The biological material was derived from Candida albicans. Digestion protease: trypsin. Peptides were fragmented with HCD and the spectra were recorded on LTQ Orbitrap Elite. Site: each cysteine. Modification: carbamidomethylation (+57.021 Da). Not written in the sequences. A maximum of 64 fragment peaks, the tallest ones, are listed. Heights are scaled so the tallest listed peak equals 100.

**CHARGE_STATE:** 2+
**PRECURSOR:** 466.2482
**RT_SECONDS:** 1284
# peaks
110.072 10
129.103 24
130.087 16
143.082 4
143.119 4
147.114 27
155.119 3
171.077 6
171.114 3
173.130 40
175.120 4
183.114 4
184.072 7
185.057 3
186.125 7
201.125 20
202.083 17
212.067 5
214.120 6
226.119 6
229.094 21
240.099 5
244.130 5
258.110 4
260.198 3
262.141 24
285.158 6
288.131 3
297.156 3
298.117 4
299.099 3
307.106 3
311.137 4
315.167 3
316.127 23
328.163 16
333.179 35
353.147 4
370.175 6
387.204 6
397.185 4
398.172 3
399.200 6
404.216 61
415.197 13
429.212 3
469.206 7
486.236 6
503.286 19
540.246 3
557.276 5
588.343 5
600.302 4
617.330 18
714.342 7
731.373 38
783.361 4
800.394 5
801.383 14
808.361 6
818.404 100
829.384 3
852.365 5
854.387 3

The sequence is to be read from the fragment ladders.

The precursor ion (m/z 466.2482, charge 2+) has a neutral mass of 930.482 Da.

y ladder from the C-terminus, baseline water + proton = 19.018:
y1 147.114: +128.096 = K
y2 262.141: +115.027 = D
y3 333.179: +71.038 = A
y4 404.216: +71.037 = A
y5 503.286: +99.070 = V
y6 617.330: +114.044 = N
y7 731.373: +114.043 = N
y8 818.404: +87.031 = S
End of the y ladder to MH+: 113.09 = L/I

With a proton (1.007) as the starting point, the b ladder from the N-terminus reads:
b2 201.125: +200.118 = a gap that may be L/I + S, or T + V (this step gives no order)
b3 315.167: +114.042 = N
b4 429.212: +114.045 = N

Calculated mass 930.477 Da; matched peptide ISNNVAADK. The ladders do not distinguish L from I.

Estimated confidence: 99%
Peak annotations:
- y1-H2O, 129.103
- y1-NH3, 130.087
- AA internal, 143.082
- VA-CO internal, 143.119
- y1, 147.114
- VA internal, 171.114
- a2, 173.130
- b2-H2O, 183.114
- SN-H2O internal, 184.072
- NV-CO internal, 186.125
- b2, 201.125
- SN internal, 202.083
- NV internal, 214.120
- NN internal, 229.094
- y2-H2O, 244.130
- AAD internal, 258.110
- y2, 262.141
- NVA internal, 285.158
- b3-H2O, 297.156
- SNN-H2O internal, 298.117
- b3, 315.167
- SNN internal, 316.127
- NNV internal, 328.163
- y3, 333.179
- NNVA internal, 399.200
- y4, 404.216
- SNNV internal, 415.197
- b4, 429.212
- y5, 503.286
- y6-NH3, 600.302
- y6, 617.330
- y7-NH3, 714.342
- y7, 731.373
- y8-H2O, 800.394
- y8-NH3, 801.383
- y8, 818.404